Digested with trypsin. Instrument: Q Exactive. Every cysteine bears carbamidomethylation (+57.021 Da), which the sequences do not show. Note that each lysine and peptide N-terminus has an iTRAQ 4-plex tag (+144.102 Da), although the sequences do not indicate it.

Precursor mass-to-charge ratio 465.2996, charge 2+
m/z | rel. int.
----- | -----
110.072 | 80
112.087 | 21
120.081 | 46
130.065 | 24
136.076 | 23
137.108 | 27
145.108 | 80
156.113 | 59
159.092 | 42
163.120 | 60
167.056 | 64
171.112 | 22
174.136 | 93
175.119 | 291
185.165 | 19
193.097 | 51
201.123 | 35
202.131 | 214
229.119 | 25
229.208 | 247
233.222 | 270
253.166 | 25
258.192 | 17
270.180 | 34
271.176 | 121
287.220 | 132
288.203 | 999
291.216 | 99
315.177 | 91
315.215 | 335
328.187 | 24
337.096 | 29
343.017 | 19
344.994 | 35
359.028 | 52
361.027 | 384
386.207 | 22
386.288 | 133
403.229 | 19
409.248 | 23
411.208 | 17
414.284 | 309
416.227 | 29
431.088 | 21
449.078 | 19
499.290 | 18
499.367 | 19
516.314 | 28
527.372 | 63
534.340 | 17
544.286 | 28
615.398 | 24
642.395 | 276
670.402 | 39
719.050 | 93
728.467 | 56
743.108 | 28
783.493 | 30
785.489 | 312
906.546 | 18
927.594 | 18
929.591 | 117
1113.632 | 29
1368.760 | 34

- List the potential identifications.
  GLVLDLR [very high, 99%]

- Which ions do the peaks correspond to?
  288.20: y2
315.22: b2
414.28: b3
175.12: y1
642.40: b5
202.13: b1
386.29: a3
287.22: a2
271.18: y2-NH3
929.59: precursor
174.14: a1
145.11: intact tag
527.37: b4
728.47: y6
201.12: int(LD-CO)
516.31: y4
229.12: int(LD)
328.19: int(VLD)
386.21: y3-NH3
112.09: imm. R-NH3
403.23: y3
499.29: y4-NH3

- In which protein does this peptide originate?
  Carboxy-terminal-processing protease (ctpA, A0AAQ1DYJ2), residues 238 to 244 (not unique: other genes encoding it, 1).

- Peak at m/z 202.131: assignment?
  The ion b1 accounts for m/z 202.131: the first residue (G), charge 1+.

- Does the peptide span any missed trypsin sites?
  None were missed.